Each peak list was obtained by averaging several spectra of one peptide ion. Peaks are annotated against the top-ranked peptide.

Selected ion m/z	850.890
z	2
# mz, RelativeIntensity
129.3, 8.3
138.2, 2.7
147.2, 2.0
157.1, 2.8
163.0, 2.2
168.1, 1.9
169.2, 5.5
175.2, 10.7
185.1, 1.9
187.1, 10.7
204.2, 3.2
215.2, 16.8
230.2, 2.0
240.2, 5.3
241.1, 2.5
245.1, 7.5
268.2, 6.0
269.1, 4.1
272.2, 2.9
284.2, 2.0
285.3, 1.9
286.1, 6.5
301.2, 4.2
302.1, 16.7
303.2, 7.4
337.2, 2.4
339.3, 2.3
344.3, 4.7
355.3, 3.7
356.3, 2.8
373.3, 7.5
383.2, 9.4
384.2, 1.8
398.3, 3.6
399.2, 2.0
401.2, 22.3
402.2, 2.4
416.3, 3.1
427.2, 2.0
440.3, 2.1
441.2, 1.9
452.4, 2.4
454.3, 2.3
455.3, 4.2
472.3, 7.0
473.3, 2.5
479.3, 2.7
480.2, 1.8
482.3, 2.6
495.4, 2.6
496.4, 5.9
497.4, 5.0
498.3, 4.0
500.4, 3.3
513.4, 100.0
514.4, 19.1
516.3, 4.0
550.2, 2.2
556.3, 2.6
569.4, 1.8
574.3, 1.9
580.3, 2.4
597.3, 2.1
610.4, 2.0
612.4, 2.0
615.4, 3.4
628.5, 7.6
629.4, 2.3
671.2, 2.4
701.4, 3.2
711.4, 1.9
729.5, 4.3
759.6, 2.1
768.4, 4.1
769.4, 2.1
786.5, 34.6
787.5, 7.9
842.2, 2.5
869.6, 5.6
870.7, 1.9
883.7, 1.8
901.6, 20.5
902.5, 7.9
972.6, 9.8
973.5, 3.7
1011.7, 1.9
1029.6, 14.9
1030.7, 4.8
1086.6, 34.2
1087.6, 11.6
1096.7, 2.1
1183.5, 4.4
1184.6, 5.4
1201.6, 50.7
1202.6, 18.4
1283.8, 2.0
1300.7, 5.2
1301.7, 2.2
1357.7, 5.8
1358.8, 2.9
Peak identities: y1 (175.2) | a2 (187.1) | b2 (215.2) | y2-17 (286.1) | b3 (344.3) | a4 (373.3) | b4-18 (383.2) | b4-18 isotope (384.2) | y3-18 (398.3) | b4 (401.2) | b4 isotope (402.2) | y3 (416.3) | a5 (472.3) | b5-18 (482.3) | y4-18 (495.4) | y4-17 (496.4) | b5 (500.4) | y4 (513.4) | y4 isotope (514.4) | b6-18 (597.3) | b6 (615.4) | y5 (628.5) | y5 isotope (629.4) | a8 (701.4) | y7-18 (768.4) | y7 (786.5) | y7 isotope (787.5) | y8 (901.6) | y8 isotope (902.5) | y9 (972.6) | y9 isotope (973.5) | y10 (1029.6) | y10 isotope (1030.7) | y11 (1086.6) | y11 isotope (1087.6) | y12-18 (1183.5) | y12-17 (1184.6) | y12 (1201.6) | y12 isotope (1202.6) | y13 (1300.7) | y13 isotope (1301.7) | y14 (1357.7) | y14 isotope (1358.8)
Likeliest peptide: VDEGVDGGADGTDPLQR (99%)
PTMs: none; Molecular formula: C68H109N21O30; Calculated monoisotopic mass: 1699.7649 Da; Bonds covered: 13 of 16; Stretches of unproven order: V1-D2, G11-T12, L15-Q16

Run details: Species: Zea mays. The data were collected using HCD fragmentation. Fragments were measured at unit resolution, so match them within 0.5 m/z.